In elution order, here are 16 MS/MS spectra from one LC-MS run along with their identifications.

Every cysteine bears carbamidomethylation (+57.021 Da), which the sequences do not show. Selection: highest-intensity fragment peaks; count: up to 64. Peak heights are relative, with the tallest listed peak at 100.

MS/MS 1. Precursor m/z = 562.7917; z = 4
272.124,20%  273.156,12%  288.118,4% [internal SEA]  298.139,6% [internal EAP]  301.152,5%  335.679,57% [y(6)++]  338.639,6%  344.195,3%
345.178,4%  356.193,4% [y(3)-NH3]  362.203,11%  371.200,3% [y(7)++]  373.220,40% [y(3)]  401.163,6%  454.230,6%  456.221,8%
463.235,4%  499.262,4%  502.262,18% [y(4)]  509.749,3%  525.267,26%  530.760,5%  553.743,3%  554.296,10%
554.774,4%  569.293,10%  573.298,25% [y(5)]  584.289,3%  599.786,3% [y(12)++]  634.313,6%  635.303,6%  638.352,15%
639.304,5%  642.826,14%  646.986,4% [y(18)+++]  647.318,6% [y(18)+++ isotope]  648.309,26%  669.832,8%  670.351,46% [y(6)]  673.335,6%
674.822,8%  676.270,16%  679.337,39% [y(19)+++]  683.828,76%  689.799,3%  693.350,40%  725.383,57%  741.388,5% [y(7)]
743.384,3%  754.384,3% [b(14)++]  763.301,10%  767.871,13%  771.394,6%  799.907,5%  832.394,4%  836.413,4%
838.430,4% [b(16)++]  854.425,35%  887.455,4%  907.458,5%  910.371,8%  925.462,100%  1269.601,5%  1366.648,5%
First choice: LVPPEKEEKPSGSEAPAEPTR
Est. probability: 90%
Other candidates: none
Explained intensity: 29% | Bond coverage: 8 of 20 | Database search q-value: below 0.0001 | Species: Myxococcus xanthus | Precursor neutral mass: 2247.138 Da
Another precursor seems to contribute: AEAESLYQSK/2 at m/z 563.27, with b(3) 272.12, y(3) 362.20, b(4) 401.16, y(4) 525.27, y(5) 638.35, y(6) 725.38, y(7) 854.43, y(8) 925.46

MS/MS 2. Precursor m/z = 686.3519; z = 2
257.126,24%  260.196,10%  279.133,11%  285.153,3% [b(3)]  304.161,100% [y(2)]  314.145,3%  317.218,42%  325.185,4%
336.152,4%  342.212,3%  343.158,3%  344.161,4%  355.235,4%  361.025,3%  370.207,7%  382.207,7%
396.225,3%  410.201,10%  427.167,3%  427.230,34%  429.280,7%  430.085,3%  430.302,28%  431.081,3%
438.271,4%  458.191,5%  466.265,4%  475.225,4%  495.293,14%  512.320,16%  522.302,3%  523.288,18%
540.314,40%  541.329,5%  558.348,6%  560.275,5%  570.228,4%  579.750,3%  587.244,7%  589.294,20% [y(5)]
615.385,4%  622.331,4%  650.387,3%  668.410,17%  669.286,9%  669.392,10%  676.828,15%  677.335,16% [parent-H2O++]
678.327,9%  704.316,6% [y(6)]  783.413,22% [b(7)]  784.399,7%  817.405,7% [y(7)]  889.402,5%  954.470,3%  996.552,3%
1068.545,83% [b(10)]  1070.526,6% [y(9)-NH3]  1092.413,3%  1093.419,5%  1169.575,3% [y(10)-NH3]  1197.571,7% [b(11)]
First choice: GQVNRIDVADER
Est. probability: 99%
Other candidates: none
Explained intensity: 38% | Bond coverage: 6 of 11 | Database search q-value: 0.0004 | Species: Myxococcus xanthus | Precursor neutral mass: 1370.689 Da

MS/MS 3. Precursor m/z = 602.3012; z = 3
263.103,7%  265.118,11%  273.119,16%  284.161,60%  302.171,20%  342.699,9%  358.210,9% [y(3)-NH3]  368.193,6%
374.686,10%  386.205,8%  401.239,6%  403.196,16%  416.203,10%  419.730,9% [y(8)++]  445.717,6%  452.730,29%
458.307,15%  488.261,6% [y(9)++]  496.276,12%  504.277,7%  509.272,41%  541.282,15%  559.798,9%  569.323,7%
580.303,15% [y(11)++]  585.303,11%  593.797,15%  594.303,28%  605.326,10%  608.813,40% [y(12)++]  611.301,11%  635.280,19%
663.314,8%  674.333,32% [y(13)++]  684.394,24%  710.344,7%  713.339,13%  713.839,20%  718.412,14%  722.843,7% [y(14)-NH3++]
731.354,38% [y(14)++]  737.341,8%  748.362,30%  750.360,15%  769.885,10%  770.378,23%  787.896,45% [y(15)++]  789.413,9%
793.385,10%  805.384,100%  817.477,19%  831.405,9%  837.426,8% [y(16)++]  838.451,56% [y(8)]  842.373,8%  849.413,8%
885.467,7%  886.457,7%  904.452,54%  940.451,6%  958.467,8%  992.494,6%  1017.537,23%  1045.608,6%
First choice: MVINMGPSHPATHGTVR
Est. probability: 99%
Other candidates: none
Explained intensity: 24% | Bond coverage: 8 of 16 | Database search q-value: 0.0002 | Species: Myxococcus xanthus | Precursor neutral mass: 1803.882 Da
Another precursor seems to contribute: SAGGIVLTGTAAGK/2 at m/z 601.84, with b(4) 273.12, b(5) 386.21, y(6) 504.28, y(7) 605.33, y(8) 718.41, y(9) 817.48

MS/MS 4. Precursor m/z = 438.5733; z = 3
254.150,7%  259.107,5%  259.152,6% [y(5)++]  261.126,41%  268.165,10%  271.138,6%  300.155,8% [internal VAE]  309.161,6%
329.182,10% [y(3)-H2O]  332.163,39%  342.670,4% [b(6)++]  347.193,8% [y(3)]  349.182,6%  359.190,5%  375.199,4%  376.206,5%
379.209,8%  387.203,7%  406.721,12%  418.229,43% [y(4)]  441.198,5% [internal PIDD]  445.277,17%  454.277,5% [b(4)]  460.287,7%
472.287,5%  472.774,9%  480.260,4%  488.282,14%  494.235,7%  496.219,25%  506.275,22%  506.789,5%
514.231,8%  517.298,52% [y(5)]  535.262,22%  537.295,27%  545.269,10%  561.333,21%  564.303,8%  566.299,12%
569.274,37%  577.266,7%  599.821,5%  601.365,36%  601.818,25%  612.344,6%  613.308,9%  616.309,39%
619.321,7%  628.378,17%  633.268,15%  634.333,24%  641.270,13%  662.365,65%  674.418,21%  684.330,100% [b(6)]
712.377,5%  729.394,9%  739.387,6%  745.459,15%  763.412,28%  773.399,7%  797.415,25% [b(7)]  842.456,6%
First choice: SRPIDDIVAEAK
Est. probability: 90%
Other candidates: none
Explained intensity: 25% | Bond coverage: 5 of 11 | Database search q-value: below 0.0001 | Species: Myxococcus xanthus | Precursor neutral mass: 1312.698 Da
Another precursor seems to contribute: M[Oxidation]LAWDPK/2 at m/z 438.72, with b(2) 261.13, b(3) 332.16, y(3) 359.19, y(4) 545.27, y(5) 616.31, b(5) 633.27, y(6) 729.39

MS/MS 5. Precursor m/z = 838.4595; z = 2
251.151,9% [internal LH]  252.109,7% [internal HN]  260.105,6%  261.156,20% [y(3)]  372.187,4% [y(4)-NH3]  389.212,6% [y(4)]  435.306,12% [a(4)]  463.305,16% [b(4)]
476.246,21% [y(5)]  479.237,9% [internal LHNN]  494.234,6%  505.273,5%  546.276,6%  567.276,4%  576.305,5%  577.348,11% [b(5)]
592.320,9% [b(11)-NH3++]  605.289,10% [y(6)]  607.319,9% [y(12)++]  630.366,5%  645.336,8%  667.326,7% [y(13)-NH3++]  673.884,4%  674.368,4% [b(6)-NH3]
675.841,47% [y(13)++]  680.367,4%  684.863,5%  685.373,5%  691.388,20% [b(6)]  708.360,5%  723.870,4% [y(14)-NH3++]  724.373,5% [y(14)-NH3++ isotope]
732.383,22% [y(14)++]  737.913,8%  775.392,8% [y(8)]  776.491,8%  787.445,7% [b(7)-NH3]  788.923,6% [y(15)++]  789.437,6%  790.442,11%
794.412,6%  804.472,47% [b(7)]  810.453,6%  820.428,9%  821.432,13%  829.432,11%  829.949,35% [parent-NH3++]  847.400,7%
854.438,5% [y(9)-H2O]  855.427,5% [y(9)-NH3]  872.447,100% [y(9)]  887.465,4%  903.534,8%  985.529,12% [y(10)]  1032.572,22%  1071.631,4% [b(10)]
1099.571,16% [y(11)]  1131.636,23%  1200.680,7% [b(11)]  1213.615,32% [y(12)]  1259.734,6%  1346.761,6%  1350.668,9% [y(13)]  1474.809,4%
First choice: VLLHNNLPGLESQGGK
Est. probability: 99%
Other candidates: none
Explained intensity: 71% | Bond coverage: 12 of 15 | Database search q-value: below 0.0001 | Precursor neutral mass: 1674.904 Da
Another precursor seems to contribute: AMGASKVELLTAGTTAR/2 at m/z 838.95, with b(3) 260.11, y(5) 505.27, y(6) 576.31, b(7) 645.34, y(8) 790.44, b(9) 887.47, y(10) 1032.57, y(11) 1131.64, y(12) 1259.73, y(13) 1346.76

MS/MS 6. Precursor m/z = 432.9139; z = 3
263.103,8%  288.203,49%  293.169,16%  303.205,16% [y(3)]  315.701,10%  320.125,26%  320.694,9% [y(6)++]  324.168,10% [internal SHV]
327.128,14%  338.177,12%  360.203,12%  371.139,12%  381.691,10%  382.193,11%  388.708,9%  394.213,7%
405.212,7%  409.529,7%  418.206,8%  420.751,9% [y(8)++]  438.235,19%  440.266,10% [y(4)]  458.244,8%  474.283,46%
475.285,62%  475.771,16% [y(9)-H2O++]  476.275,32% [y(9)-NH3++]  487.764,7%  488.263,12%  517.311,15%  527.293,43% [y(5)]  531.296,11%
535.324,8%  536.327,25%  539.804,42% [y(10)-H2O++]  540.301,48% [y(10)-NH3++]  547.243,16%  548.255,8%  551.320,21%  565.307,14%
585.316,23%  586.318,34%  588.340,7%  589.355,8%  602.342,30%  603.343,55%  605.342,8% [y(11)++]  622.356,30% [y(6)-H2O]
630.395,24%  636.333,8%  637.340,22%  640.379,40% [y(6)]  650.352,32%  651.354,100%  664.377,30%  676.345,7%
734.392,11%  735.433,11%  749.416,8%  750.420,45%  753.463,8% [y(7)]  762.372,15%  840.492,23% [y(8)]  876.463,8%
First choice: SIQQSLLSHVGK
Est. probability: 99%
Other candidates: none
Explained intensity: 26% | Bond coverage: 7 of 11 | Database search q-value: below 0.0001 | Precursor neutral mass: 1295.720 Da

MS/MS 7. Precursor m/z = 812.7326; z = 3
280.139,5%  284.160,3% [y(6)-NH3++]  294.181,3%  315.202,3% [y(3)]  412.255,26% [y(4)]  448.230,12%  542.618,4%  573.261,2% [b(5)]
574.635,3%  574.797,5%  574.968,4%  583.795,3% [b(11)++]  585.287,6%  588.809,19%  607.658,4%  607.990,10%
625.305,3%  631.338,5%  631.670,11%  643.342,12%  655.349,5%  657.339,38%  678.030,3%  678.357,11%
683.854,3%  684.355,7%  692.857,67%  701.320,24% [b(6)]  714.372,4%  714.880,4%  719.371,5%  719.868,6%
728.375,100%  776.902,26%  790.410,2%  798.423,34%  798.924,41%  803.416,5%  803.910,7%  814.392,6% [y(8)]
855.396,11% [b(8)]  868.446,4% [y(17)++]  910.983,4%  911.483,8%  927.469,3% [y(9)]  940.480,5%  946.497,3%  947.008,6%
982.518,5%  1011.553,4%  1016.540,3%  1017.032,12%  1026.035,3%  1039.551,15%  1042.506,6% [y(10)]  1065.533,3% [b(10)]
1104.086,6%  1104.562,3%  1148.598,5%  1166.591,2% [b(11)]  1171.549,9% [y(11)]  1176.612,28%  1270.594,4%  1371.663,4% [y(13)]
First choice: DRAETQPGPLTVEDLDDTAPPAK
Est. probability: 99%
Other candidates: none
Explained intensity: 16% | Bond coverage: 11 of 22 | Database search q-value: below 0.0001 | Precursor neutral mass: 2435.176 Da

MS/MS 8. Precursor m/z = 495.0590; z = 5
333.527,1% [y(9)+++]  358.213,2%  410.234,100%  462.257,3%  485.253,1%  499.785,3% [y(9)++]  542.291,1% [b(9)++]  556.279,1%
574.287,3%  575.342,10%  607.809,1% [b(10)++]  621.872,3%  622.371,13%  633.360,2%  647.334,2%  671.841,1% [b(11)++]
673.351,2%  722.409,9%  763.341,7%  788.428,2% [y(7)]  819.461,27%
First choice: EKLNHHPVQMQMPIGAEDRLK
Est. probability: 90%
Other candidates: none
Explained intensity: 5% | Bond coverage: 5 of 20 | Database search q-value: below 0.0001 | Species: Myxococcus xanthus | Precursor neutral mass: 2470.259 Da

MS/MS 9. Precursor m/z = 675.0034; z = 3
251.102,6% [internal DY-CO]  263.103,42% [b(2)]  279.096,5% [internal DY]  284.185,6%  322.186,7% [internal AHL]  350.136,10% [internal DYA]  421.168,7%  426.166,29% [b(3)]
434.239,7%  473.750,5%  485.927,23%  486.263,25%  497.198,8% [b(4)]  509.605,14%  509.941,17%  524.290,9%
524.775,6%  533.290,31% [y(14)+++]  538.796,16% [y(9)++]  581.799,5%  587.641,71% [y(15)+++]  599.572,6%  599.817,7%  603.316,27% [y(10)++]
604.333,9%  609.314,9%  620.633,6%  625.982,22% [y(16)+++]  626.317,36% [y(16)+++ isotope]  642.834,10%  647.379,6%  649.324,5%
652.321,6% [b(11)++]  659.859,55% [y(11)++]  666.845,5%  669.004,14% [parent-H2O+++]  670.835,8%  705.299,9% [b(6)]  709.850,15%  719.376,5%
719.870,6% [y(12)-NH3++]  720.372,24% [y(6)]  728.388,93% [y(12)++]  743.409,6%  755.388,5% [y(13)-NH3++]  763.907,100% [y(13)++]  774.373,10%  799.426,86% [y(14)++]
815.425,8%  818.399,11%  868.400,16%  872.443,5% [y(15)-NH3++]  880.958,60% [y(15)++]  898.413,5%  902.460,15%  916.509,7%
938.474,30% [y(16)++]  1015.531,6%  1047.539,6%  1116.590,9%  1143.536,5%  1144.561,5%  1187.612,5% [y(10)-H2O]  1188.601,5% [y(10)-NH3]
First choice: FDYAAHLESLRPVYGER
Est. probability: 99%
Other candidates: none
Explained intensity: 72% | Bond coverage: 9 of 16 | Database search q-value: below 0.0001 | Precursor neutral mass: 2021.988 Da

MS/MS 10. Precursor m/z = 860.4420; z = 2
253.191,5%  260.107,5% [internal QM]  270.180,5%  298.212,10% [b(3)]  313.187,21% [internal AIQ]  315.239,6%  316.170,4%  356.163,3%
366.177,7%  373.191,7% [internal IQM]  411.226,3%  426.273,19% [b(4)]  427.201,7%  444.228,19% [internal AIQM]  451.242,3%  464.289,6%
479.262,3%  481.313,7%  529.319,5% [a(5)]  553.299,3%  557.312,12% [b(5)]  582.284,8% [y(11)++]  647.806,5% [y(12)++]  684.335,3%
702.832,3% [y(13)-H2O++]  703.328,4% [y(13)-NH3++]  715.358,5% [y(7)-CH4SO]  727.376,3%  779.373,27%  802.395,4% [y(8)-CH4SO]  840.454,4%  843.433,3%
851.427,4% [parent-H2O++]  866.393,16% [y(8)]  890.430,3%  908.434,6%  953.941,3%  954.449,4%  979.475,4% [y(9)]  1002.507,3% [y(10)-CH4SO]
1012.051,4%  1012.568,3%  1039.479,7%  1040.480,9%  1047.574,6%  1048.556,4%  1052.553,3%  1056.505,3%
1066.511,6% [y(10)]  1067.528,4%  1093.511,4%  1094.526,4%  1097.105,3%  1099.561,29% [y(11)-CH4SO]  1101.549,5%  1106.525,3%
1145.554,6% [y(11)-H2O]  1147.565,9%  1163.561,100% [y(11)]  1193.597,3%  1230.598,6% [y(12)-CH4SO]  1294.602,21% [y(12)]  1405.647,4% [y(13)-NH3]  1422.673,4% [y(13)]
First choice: IAIQMPSLSPTM[Oxidation]TEGK
Est. probability: 90%
Other candidates: none
Explained intensity: 63% | Bond coverage: 6 of 15 | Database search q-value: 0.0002 | Precursor neutral mass: 1718.869 Da
Another precursor seems to contribute: VEHLTFICTPNKTDAGPTNNWMEPEAAYTK/4 at m/z 859.65, with b(3) 366.18, y(3) 411.23, b(4) 479.26, y(5) 553.30, b(6) 727.38, y(8) 908.43, y(9) 1039.48

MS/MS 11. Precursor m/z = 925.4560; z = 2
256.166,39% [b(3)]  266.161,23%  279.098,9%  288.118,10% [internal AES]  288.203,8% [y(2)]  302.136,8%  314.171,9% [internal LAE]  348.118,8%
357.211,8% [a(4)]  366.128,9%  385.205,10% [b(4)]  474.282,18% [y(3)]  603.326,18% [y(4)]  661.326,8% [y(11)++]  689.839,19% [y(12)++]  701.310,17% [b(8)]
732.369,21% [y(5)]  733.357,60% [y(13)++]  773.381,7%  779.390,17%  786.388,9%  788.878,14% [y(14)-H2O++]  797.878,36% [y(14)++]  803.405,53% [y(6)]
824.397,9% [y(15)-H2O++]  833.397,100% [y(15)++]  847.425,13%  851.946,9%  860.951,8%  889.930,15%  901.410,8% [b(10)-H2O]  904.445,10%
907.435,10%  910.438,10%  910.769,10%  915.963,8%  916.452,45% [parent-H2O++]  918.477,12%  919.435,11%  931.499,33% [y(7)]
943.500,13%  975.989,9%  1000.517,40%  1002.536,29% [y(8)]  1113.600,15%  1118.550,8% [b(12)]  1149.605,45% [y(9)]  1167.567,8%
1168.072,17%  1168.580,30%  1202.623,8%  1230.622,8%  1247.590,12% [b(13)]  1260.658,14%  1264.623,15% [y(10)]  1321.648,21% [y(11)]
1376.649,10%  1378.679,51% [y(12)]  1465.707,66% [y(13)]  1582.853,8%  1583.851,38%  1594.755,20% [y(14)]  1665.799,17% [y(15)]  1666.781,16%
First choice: ALAESGGDFAKAEEWLR
Est. probability: 99%
Other candidates: none
Explained intensity: 65% | Bond coverage: 14 of 16 | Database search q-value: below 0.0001 | Species: Myxococcus xanthus | Precursor neutral mass: 1848.897 Da

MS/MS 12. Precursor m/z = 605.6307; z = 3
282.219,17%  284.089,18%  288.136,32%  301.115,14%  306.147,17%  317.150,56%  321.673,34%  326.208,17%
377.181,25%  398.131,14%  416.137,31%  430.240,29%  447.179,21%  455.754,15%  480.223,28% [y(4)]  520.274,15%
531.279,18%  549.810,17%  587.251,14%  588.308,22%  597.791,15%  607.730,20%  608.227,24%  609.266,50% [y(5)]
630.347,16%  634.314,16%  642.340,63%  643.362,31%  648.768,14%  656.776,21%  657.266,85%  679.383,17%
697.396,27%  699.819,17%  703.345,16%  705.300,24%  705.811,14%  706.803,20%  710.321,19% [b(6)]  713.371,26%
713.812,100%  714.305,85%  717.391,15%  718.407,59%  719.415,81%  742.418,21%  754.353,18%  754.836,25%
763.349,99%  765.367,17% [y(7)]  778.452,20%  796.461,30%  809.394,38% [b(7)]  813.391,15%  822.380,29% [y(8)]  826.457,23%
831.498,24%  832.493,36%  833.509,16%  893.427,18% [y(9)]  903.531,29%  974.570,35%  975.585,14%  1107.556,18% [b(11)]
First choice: SGWEHLVIAGGVESMSR
Est. probability: 90%
Other candidates: none
Explained intensity: 12% | Bond coverage: 8 of 16 | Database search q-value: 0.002 | Precursor neutral mass: 1813.870 Da
Another precursor seems to contribute: FSAAITESLLR/2 at m/z 604.34, with b(3) 306.15, b(4) 377.18, y(6) 718.41, y(7) 831.50

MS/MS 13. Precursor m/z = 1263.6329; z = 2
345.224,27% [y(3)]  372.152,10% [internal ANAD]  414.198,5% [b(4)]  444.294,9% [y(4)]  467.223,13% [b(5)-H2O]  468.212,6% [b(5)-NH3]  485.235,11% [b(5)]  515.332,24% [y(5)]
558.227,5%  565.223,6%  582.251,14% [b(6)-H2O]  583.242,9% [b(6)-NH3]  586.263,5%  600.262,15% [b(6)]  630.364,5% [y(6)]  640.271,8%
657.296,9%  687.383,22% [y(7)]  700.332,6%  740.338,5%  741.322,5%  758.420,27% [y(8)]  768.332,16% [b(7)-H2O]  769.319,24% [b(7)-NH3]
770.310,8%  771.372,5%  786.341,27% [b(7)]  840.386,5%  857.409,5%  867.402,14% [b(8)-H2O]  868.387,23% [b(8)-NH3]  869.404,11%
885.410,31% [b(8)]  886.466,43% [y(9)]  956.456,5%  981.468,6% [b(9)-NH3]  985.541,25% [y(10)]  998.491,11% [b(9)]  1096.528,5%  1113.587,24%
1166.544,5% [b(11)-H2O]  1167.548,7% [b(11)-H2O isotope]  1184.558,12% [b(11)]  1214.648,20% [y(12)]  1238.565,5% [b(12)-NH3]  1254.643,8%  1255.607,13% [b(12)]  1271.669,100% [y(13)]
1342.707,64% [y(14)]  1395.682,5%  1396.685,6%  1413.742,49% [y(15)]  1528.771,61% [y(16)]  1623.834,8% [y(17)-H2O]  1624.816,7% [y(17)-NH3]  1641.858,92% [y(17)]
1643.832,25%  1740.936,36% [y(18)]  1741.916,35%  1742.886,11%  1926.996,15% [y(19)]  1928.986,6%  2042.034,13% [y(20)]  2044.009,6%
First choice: EVANADWVLDAAGTQVQAGDAVVAR
Est. probability: 99%
Other candidates: none
Explained intensity: 81% | Bond coverage: 18 of 24 | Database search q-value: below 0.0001 | Species: Myxococcus xanthus | Precursor neutral mass: 2525.251 Da

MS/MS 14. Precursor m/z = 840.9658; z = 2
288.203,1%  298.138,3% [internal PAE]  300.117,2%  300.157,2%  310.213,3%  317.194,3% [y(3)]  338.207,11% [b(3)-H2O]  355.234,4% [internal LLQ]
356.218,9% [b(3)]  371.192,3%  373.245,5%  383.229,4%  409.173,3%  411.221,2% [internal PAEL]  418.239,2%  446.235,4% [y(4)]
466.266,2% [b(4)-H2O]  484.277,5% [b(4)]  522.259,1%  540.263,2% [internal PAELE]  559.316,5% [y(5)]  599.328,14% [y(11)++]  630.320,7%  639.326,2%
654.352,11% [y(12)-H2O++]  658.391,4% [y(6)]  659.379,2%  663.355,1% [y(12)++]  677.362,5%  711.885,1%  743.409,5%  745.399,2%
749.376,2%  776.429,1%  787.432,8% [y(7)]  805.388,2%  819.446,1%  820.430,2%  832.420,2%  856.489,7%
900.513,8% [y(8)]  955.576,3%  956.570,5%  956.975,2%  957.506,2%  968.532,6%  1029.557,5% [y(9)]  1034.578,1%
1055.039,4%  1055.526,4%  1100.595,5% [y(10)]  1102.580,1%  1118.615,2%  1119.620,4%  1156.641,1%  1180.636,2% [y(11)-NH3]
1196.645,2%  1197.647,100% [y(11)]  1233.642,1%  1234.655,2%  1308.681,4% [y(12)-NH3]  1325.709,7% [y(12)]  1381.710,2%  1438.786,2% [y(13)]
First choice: ELLQPAELEVLEAAR
Est. probability: 99%
Other candidates: none
Explained intensity: 67% | Bond coverage: 11 of 14 | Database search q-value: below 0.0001 | Precursor neutral mass: 1679.917 Da
Another precursor seems to contribute: GLEFDYVILPDATAR/2 at m/z 840.43, with b(3) 300.16, y(4) 418.24, y(6) 630.32, y(7) 743.41, y(8) 856.49, y(10) 1118.62, y(11) 1233.64

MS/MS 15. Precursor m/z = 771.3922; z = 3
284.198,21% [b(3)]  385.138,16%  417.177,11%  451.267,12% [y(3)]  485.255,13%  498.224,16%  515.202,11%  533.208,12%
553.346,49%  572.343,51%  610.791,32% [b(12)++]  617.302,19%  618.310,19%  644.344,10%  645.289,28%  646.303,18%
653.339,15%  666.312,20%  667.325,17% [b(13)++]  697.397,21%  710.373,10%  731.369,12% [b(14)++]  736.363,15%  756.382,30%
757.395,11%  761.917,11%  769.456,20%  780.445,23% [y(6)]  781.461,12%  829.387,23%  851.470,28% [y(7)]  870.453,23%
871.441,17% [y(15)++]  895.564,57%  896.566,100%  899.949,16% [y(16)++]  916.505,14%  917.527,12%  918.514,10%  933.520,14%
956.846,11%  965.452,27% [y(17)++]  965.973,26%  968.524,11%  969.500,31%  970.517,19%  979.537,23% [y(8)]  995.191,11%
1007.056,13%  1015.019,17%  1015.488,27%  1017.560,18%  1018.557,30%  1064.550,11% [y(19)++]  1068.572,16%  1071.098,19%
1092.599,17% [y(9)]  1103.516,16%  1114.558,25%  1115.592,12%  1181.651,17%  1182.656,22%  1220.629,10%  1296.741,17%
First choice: LAVVMGHSHCGAIQATLDYLR
Est. probability: 90%
Other candidates: none
Explained intensity: 20% | Bond coverage: 10 of 20 | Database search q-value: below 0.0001 | Species: Myxococcus xanthus | Precursor neutral mass: 2311.155 Da

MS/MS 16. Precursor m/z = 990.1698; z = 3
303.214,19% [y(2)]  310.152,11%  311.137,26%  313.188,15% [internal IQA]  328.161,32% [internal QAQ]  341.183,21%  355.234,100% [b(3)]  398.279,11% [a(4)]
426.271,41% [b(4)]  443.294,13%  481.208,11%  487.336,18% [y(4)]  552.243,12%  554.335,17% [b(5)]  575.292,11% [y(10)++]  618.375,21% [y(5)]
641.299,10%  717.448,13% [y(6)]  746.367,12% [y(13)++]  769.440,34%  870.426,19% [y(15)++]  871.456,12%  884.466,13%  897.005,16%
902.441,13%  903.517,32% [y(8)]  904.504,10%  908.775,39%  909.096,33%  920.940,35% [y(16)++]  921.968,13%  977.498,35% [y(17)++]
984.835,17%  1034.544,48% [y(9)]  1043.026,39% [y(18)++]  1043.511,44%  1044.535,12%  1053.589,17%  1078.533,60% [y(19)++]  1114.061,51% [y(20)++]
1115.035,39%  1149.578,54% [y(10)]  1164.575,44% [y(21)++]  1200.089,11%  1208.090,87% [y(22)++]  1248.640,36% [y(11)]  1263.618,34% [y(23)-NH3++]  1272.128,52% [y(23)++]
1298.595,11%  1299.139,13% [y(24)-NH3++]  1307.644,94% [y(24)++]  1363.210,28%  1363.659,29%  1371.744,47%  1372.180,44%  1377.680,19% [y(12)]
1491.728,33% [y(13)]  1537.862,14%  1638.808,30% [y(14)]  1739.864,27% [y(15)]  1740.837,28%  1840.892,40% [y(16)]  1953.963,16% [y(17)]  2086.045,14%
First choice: LIQAQSTAAMLTTFNEVDMGEVMALRK
Est. probability: 99%
Other candidates: none
Explained intensity: 65% | Bond coverage: 21 of 26 | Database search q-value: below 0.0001 | Precursor neutral mass: 2967.488 Da

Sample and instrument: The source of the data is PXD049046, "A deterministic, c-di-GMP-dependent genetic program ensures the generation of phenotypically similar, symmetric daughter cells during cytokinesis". Species of origin: Myxococcus xanthus. Recorded for this sample: material: cells; treatment: biotin 100 µM and cephalexin 35 µg/ml; time: 4 h; medium: 1% CTT liquid medium; extract: streptavidin enrichment of biotinylated proteins, on-bead tryptic digest. Cleaved with trypsin. Measured on Orbitrap Exploris 480 (HCD).